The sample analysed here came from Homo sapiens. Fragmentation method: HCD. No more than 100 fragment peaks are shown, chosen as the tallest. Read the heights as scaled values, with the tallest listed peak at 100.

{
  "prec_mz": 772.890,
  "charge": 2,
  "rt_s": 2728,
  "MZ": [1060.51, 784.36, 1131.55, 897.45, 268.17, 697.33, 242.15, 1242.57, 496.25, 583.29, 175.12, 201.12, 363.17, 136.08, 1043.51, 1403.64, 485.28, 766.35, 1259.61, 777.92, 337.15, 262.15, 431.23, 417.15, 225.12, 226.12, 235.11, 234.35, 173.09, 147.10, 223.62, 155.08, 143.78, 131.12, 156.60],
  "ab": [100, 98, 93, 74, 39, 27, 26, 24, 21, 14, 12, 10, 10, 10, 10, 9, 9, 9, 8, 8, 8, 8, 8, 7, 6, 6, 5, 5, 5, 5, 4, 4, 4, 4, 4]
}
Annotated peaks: 136.08 [immonium Y] | 155.08 [b2-18] | 173.09 [b2] | 175.12 [y1] | 201.12 [internal LS] | 235.11 [internal AY] | 242.15 [internal IQ] | 262.15 [y2] | 268.17 [b3-18] | 363.17 [internal QAY] | 485.28 [b5] | 496.25 [y4] | 583.29 [y5] | 697.33 [y6] | 766.35 [y7-18] | 784.36 [y7] | 897.45 [y8] | 1060.51 [y9] | 1131.55 [y10] | 1259.61 [y11]
Shortlist:
1. ATIQAYLSNSSFSR (prob. 99%)
Mods: none; Calculated mass: 1543.7631 Da; Explained intensity: 84%; Backbone bonds with an ion: 11 of 13; From protein: Lysosome-associated membrane glycoprotein 1 (LAMP1, P11279); Protein's organism: Homo sapiens; Residues the ladder does not order: A1-T2, S11-F12